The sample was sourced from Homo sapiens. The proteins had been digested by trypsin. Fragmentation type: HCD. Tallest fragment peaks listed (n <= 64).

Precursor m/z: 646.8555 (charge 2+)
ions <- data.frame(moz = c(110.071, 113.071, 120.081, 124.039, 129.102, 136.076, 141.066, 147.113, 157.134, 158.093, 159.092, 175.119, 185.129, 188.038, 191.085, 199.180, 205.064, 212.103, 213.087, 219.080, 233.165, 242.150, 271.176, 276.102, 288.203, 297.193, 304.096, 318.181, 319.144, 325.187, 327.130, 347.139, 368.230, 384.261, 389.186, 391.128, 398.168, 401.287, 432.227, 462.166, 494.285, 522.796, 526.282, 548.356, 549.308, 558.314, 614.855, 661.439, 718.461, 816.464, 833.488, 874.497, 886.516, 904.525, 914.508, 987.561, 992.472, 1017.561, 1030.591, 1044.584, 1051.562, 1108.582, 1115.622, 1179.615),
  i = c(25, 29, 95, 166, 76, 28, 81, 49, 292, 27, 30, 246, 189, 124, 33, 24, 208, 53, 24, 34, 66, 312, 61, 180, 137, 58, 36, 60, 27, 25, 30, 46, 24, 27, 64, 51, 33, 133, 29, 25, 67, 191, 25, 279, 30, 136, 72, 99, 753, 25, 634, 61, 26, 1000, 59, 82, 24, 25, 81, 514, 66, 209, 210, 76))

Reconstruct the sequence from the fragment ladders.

From precursor m/z 646.8555 and charge 2+, the neutral mass comes to 1291.696 Da.

y-ion ladder, read starting at the C-terminus, from H2O plus a proton (19.018):
y1 175.119: +156.101 = R
y2 288.203: +113.084 = L/I
y3 401.287: +113.084 = L/I
y4 548.356: +147.069 = F
y5 661.439: +113.083 = L/I
y6 718.461: +57.022 = G
y7 833.488: +115.027 = D
y8 904.525: +71.037 = A
y9 1051.562: +147.037 = M(+15.99)
y10 1108.582: +57.020 = G
y11 1179.615: +71.033 = A
Remaining mass between the last y ion and MH+: 113.09 = L/I

b ladder, starting at 1.007 for a proton, read from the N-terminus:
b2 185.129: +184.122 = a mass that would fit A + L/I
b3 242.150: +57.021 = G
b4 389.186: +147.036 = M(+15.99)

It matches LAGM[Oxidation]ADGLFLLR, which is 1291.696 Da by calculation. The mass differences alone cannot distinguish L from I.

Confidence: very strong, 99%
Labelled peaks: 175.119 = y1; 288.203 = y2; 401.287 = y3; 548.356 = y4; 661.439 = y5; 718.461 = y6; 833.488 = y7; 904.525 = y8; 1051.562 = y9; 526.282 = y9++; 1108.582 = y10; 1179.615 = y11; 185.129 = b2; 242.150 = b3; 389.186 = b4; 158.093 = y1-NH3; 271.176 = y2-NH3; 384.261 = y3-NH3; 816.464 = y7-NH3; 886.516 = y8-H2O; 987.561 = y9-CH4SO; 494.285 = y9-CH4SO++; 1044.584 = y10-CH4SO; 1115.622 = y11-CH4SO; 325.187 = b4-CH4SO; 157.134 = a2; 614.855 = precursor-CH4SO++; 191.085 = internal M[Oxidation]A-CO; 205.064 = internal GM[Oxidation]; 219.080 = internal M[Oxidation]A; 276.102 = internal AGM[Oxidation]; 318.181 = internal GLF; 347.139 = internal AGM[Oxidation]A; 391.128 = internal GM[Oxidation]AD; 120.081 = immonium F